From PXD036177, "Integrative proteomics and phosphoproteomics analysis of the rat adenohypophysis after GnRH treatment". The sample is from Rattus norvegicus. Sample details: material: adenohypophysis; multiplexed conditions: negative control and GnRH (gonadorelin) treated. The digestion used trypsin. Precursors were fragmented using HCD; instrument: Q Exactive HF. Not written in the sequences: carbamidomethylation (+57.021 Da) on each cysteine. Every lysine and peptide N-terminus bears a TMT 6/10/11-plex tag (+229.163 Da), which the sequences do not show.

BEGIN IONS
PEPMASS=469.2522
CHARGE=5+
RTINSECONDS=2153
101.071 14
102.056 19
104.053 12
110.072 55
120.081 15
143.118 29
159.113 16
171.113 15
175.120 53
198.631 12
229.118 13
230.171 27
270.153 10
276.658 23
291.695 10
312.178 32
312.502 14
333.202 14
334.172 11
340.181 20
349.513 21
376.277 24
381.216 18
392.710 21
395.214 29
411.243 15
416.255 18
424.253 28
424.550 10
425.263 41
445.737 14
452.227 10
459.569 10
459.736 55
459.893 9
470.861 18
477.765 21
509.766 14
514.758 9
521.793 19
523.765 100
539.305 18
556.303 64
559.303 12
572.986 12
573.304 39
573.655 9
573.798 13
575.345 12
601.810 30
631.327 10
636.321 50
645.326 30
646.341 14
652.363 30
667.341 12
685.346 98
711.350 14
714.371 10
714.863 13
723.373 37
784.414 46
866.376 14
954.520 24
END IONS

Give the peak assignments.
101.071 [immonium Q] | 102.056 [immonium E] | 104.053 [immonium M] | 110.072 [immonium H] | 143.118 [internal GL-CO] | 171.113 [internal GL] | 175.120 [y1] | 229.118 [y5^3] | 230.171 [intact tag] | 312.178 [y2] | 334.172 [y5-H2O^2] | 349.513 [b7^3] | 392.710 [y6^2] | 395.214 [b5^2] | 424.253 [b2] | 425.263 [y3] | 459.736 [b6^2] | 477.765 [y8^2] | 514.758 [b7-H2O^2] | 523.765 [b7^2] | 556.303 [y4] | 573.304 [b8^2] | 601.810 [b9^2] | 636.321 [b10-H2O^2] | 645.326 [b10^2] | 652.363 [b4] | 667.341 [y5-H2O] | 685.346 [y5] | 714.371 [b12-H2O^2] | 714.863 [b12-NH3^2] | 723.373 [b12^2] | 784.414 [y6] | 954.520 [y8]

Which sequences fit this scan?
1. GHLDHEQVGSVGLVEMLHR (confident, 99%)

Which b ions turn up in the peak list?
b2, b4, b5, b6, b7, b8, b9, b10 and b12.

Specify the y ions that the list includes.
y1, y2, y3, y4, y5, y6 and y8.

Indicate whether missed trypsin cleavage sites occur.
No.

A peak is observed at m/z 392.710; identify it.
m/z 392.710 corresponds to y6^2, i.e. the last 6 residues (VEMLHR), charge 2+.